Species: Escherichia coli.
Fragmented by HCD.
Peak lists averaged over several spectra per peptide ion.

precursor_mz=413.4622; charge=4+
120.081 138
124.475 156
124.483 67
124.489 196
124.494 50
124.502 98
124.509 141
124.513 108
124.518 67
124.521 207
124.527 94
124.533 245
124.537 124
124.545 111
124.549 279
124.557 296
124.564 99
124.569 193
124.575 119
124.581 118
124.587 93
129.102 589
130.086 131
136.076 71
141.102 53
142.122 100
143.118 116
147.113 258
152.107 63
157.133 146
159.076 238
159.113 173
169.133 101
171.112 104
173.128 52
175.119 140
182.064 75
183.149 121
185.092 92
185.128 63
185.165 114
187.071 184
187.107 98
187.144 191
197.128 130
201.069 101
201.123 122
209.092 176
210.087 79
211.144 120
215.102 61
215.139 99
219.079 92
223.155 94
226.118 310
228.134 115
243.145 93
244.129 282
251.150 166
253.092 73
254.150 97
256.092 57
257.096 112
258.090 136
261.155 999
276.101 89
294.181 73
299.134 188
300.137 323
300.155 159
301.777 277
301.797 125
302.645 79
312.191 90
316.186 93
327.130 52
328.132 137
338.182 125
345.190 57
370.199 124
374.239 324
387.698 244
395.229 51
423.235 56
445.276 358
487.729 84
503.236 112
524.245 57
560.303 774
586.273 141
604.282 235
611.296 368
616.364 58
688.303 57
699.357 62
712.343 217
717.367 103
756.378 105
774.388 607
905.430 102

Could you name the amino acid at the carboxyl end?
K, that is, lysine.

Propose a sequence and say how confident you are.
HLHDTLGMSVDAINK
Est. probability: 0.99

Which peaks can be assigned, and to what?
y1-H2O = 129.10; y1-NH3 = 130.09; y1 = 147.11; a2 = 223.16; y2-H2O = 243.15; y2-NH3 = 244.13; b2 = 251.15; internal GMS-H2O = 258.09; y2 = 261.16; internal GMS = 276.10; internal DAI = 300.16; b5²⁺ = 302.65; b3-H2O = 370.20; y3 = 374.24; b7²⁺ = 387.70; y4 = 445.28; b9-H2O²⁺ = 487.73; b4 = 503.24; y5 = 560.30; b5-H2O = 586.27; b5 = 604.28; b6-H2O = 699.36; b6 = 717.37; b7-H2O = 756.38; b7 = 774.39; b8 = 905.43